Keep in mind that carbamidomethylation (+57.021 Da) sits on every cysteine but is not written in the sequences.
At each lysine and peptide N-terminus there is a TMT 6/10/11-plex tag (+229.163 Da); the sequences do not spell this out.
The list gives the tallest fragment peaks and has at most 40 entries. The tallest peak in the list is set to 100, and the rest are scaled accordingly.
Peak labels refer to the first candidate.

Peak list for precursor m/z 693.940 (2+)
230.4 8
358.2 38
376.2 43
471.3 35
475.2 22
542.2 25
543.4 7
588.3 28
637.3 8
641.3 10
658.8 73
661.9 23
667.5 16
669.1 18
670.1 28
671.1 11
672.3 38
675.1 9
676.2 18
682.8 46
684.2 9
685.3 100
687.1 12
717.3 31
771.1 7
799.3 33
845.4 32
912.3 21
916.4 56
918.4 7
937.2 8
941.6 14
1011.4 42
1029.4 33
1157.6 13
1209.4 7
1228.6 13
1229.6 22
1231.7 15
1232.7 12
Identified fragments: [(916.4, "y_6"), (376.2, "y_1"), (1011.4, "b_7"), (358.2, "b_1"), (471.3, "b_2"), (799.3, "b_5"), (1029.4, "y_7"), (845.4, "y_5"), (717.3, "y_4"), (588.3, "y_3"), (542.2, "b_3"), (475.2, "y_2"), (912.3, "b_6")]
Top candidate: QIAQEIVK, probability 0.99
Elemental formula: C57[13C]8H113N13[15N]2O17
Monoisotopic mass: 1385.8648 Da
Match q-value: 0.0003
Protein match: Kinase suppressor of Ras 2 (Ksr2, Q3UVC0)
Precursor neutral mass: 1385.865 Da
Order taken from the database: none

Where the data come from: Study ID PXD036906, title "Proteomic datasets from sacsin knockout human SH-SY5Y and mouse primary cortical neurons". Sample from Mus musculus. Enzyme: trypsin. Fragment ions were generated by CID. Fragments were measured at unit resolution, so match them within 0.5 m/z.